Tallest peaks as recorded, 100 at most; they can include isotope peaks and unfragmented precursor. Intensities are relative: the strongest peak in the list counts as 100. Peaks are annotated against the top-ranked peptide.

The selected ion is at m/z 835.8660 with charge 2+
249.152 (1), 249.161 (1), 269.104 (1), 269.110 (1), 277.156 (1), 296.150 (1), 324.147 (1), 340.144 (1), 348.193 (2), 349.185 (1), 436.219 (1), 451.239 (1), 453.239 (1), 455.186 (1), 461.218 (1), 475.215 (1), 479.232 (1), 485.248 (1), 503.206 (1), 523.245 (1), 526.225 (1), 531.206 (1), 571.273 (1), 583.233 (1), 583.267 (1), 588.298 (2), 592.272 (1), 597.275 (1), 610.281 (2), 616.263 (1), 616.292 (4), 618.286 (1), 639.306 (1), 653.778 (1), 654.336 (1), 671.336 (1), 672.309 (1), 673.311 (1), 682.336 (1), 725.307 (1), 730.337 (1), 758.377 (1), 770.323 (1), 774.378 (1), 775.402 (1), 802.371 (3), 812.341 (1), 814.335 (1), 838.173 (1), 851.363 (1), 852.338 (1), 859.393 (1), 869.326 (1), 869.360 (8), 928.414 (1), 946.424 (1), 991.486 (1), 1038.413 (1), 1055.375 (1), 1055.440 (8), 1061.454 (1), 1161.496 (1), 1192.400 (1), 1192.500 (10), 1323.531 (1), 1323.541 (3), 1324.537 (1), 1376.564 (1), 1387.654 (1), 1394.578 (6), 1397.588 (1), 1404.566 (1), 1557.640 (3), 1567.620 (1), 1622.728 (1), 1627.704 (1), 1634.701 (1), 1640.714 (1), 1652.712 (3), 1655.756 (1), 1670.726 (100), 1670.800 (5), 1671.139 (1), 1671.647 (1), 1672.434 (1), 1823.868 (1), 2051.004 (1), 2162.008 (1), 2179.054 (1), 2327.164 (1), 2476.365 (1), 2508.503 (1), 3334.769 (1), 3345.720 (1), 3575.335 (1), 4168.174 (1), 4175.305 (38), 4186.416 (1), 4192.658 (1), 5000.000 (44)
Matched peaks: 249.161 (a2) | 277.156 (b2) | 340.144 (AMH internal) | 348.193 (b3) | 349.185 (y3) | 436.219 (y4) | 451.239 (a4) | 455.186 (MHW internal) | 461.218 (b4-H2O) | 479.232 (b4) | 503.206 (YAMH internal) | 523.245 (y5) | 526.225 (AMHW internal) | 588.298 (a5) | 592.272 (y6-H2O) | 610.281 (y6) | 616.292 (b5) | 725.307 (y7) | 770.323 (y14-H2O 2+) | 774.378 (a6) | 802.371 (b6) | 812.341 (y8) | 852.338 (y9-NH3) | 859.393 (b7) | 869.360 (y9) | 928.414 (b8-H2O) | 946.424 (b8) | 1038.413 (y10-NH3) | 1055.440 (y10) | 1061.454 (b9) | 1192.500 (y11) | 1323.541 (y12) | 1324.537 (y12 13C) | 1376.564 (y13-H2O) | 1394.578 (y13) | 1557.640 (y14) | 1670.726 (parent)
Top hit: IYAMHWGSDSSSSSR
Probability correct: 0.99
Modifications: none
Monoisotopic mass: 1669.7155 Da
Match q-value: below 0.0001
Neutral mass: 1669.717 Da
Residues whose order the peaks leave open: S13-R15

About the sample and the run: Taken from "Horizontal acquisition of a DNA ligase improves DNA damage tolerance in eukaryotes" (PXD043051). Taxon: Adineta vaga. Sample conditions: material: whole animal soluble protein extract. The proteins underwent trypsin digestion. The measurements were made on timsTOF Pro.